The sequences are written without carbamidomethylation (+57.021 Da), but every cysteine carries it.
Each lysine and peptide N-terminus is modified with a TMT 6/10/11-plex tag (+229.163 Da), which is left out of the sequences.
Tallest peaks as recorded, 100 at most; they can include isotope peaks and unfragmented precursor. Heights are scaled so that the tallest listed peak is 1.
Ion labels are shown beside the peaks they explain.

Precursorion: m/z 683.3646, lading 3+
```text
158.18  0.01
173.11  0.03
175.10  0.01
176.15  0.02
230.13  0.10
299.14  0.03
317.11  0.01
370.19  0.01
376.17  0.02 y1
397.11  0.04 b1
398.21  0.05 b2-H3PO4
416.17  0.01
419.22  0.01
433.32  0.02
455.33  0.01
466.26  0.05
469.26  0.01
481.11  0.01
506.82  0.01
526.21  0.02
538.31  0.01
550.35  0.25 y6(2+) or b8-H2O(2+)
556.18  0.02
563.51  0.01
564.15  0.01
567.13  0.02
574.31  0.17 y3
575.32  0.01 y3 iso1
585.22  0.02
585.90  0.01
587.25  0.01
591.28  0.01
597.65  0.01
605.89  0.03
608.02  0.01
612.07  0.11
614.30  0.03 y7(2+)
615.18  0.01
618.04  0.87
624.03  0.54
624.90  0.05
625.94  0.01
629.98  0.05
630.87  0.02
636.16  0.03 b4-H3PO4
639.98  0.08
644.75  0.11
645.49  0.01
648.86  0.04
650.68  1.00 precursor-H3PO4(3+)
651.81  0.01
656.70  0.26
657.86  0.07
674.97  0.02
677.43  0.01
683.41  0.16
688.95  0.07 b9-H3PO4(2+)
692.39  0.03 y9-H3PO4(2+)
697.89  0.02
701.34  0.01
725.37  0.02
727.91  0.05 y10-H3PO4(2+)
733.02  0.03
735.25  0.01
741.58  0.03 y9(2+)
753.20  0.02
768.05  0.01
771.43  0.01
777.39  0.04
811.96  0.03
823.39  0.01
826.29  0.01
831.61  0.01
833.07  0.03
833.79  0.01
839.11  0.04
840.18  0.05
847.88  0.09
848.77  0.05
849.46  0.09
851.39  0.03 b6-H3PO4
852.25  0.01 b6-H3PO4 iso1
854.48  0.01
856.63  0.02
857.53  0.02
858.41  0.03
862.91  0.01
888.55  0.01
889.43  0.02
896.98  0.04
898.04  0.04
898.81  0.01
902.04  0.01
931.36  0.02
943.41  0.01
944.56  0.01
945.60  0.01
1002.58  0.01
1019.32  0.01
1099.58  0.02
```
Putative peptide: S[Phospho]VAS[Phospho]SQPAKPTK (leaning); or S[Phospho]VASS[Phospho]QPAKPTK (doubtful)
Same sequence; the site is what is uncertain.
Protein match: Tight junction protein 1 (TJP1, Q07157); Residues: 175-186; Species: Homo sapiens; Neutral mass: 2047.072 Da

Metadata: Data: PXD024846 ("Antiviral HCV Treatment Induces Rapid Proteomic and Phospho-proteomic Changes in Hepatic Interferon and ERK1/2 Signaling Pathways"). The sample was taken from Homo sapiens. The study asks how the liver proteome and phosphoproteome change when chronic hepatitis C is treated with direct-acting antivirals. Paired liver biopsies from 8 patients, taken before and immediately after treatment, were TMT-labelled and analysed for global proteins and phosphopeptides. Lysates reduced, alkylated, methanol/chloroform precipitated, LysC/trypsin digested, TMT10plex labelled, pooled; Fe-NTA phosphopeptide enrichment; nanoLC C18 Orbitrap, SPS-MS3 (HCD) and a second HCD-MS2 ion-trap analysis. Recorded for this sample: material: liver biopsy; clinical group: chronic hepatitis C virus infection; treatment: before and after direct-acting antiviral therapy mixed in TMT plex. For these measurements the instrument was Orbitrap Fusion. Fragment masses are of low resolution, good to about 0.5 m/z.